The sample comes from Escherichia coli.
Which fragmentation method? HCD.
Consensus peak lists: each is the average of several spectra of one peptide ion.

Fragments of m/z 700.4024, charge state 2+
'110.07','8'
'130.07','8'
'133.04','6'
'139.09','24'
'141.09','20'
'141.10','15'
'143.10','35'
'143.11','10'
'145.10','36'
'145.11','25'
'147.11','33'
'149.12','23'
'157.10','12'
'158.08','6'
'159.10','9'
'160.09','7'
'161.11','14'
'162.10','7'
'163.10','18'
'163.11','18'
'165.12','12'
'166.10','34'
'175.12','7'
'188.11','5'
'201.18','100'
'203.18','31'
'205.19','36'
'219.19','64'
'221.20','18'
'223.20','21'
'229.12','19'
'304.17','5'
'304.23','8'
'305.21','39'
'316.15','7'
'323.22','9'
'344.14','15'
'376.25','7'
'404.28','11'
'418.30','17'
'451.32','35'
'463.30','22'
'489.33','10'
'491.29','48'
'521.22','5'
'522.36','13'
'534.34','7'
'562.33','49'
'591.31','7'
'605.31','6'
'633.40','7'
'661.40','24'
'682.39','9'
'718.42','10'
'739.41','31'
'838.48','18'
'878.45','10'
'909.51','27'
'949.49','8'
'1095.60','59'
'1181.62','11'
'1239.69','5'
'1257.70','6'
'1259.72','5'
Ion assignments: imm C(cam) 133.04, intact tag 305.21, y1 451.32, a1 463.30, b1 491.29, y2 522.36, a2 534.34, b2 562.33, a3 633.40, b3 661.40, y3 682.39, b4 718.42, y4 739.41, y5 838.48, b5 878.45, y6 909.51, b6 949.49
Match: (+304.21)-WAVGC(+57.02)AK(+304.21) (very strong, 99%)
Modifications: an iTRAQ 8-plex tag on the N-terminus, carbamidomethylation on C5 and an iTRAQ 8-plex tag on K7; Elemental formula: C49[13C]14H102N16[15N]2O15S; Monoisotopic mass: 1398.7903 Da; Backbone bonds with an ion: 6 of 6; Source protein: Isoleucine--tRNA ligase (ileS, P00956); Stretches of unproven order: none